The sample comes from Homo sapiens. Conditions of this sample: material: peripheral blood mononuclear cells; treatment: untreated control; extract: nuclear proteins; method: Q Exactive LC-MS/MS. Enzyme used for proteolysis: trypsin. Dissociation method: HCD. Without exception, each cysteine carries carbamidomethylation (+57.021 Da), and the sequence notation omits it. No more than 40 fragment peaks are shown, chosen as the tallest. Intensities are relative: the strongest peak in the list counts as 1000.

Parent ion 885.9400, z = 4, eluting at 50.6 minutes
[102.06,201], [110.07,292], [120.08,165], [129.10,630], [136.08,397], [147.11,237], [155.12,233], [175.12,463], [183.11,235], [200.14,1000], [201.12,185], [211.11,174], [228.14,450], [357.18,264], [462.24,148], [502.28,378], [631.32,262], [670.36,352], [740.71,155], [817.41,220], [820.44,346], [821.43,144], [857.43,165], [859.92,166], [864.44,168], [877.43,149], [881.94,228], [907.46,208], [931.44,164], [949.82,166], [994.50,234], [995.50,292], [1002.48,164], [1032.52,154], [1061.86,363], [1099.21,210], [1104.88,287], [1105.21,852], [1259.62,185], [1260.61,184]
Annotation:
175.12	y1
502.28	y4
631.32	y5
817.41	y6
931.44	y7
1002.48	y8
1259.62	y10
949.82	y22³⁺
995.50	y23³⁺
1061.86	y25³⁺
1104.88	y26³⁺
228.14	b2
357.18	b3
821.43	b7
211.11	b2-NH3
200.14	a2
102.06	imm. E
110.07	imm. H
120.08	imm. F
1105.21	y26³⁺ iso1
Hits:
- NLEAQHKELEEKRRQFEDEKANWEAQQR picked at isotope +1 (probable, 90%)
PTMs: none
Chemical formula: C150H235N49O51
Calculated monoisotopic mass: 3538.7302 Da
Explained intensity: 58%
Cleavages seen: 12 of 27
Neutral mass: 3539.731 Da (M+1 peak)